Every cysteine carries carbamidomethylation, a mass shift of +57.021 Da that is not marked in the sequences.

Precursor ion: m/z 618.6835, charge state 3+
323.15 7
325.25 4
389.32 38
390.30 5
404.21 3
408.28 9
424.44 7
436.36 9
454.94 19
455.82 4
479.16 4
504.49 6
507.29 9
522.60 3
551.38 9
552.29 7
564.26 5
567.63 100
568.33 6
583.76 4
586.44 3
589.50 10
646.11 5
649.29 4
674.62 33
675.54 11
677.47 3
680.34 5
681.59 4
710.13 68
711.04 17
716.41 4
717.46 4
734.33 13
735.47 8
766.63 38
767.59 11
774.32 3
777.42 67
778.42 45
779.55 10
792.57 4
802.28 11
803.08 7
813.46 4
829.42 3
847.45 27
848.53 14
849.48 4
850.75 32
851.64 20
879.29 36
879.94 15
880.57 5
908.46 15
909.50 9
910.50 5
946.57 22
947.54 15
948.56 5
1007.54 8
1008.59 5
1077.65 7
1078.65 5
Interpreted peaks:
404.21,y3
551.38,y4
680.34,y5
777.42,y6
389.32,y6++
908.46,y7
454.94,y7++
1007.54,y8
589.50,y10++
674.62,y12++
710.13,y13++
766.63,y14++
802.28,y15++
850.75,y16++
567.63,y16+++
879.29,y17++
323.15,b4
436.36,b5
507.29,b6
564.26,b7
677.47,b8
734.33,b9
847.45,b10
424.44,b10++
946.57,b11
1077.65,b12
716.41,b9-H2O
408.28,a5
735.47,b9 iso1
848.53,b10 iso1
909.50,y7 iso1
947.54,b11 iso1
1008.59,y8 iso1
1078.65,b12 iso1
Peptide matches:
1. PGPALAGLGIVMPEFTRK, probability 0.99
Modified residues: none
Monoisotopic mass: 1853.0233 Da
Mass error: +2.9 ppm
Matched intensity: 74%
Backbone bonds with an ion: 15 of 17
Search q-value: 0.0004
Taxon: Mesomycoplasma hyopneumoniae
Order not fixed by the main ion series: T16-K18

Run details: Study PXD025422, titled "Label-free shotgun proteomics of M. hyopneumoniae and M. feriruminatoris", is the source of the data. Organisms in this study: Mesomycoplasma hyopneumoniae 232 and Mycoplasma feriruminatoris. Experimental condition: strain: 232; material: cells; medium: Hayflick medium without glucose with 0.5% sodium pyruvate; time: 48 h growth. Peptides were generated by digestion with trypsin. MS2 spectra: CID, acquired on LTQ Orbitrap Velos. Fragment masses are of low resolution, good to about 0.5 m/z.